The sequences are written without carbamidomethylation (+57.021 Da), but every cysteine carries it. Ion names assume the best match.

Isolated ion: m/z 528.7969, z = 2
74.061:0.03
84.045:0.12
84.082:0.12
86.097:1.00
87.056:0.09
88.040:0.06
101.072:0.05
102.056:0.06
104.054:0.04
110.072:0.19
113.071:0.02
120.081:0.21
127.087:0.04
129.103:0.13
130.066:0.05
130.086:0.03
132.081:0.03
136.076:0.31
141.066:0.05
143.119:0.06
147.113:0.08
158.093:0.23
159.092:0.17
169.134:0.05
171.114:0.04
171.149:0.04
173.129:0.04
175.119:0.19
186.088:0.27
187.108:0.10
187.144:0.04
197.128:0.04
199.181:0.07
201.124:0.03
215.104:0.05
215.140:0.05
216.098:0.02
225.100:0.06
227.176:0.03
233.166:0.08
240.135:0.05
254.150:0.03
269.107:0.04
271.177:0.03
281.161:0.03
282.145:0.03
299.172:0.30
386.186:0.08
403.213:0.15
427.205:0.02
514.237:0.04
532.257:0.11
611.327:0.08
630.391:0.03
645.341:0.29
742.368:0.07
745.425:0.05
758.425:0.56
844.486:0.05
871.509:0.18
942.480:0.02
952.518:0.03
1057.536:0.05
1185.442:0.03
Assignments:
84.045 imm E-H2O
86.097 imm L/I
87.056 a1
102.056 imm E
104.054 imm M
158.093 a2
175.119 y1
186.088 b2
199.181 internal IL-CO
227.176 internal IL
271.177 a3
281.161 b3-H2O
282.145 b3-NH3
299.172 b3
386.186 y3-NH3
403.213 y3
532.257 y4
645.341 y5
758.425 y6
871.509 y7
Leading candidate: NAILLEPMR [firm]
Modifications: none; Formula: C46H81N13O13S; Calculated monoisotopic mass: 1055.5798 Da; Error: -0.5 ppm; Share of listed intensity explained: 58%; Bond coverage: 6 of 8; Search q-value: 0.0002; Observed mass: 1055.579 Da; Order taken from the database: N1-A2, P7-M8

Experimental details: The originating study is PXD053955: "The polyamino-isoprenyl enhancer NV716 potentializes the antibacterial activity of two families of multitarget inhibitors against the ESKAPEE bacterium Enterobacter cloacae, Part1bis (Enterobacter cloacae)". Organism(s): Enterobacter cloacae. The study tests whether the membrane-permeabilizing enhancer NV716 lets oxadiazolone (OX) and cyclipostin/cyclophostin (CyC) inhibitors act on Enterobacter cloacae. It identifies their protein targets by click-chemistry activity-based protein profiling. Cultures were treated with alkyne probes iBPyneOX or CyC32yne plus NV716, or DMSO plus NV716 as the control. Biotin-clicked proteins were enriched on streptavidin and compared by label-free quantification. Recorded for this sample: strain: ATCC 23355; material: cell lysate; extract: streptavidin enrichment of click-labelled proteins. Protease used: trypsin. Measurements were performed with Q Exactive Plus as the instrument. Fragment m/z values are singly charged equivalents where a charge could be assigned, and as recorded otherwise.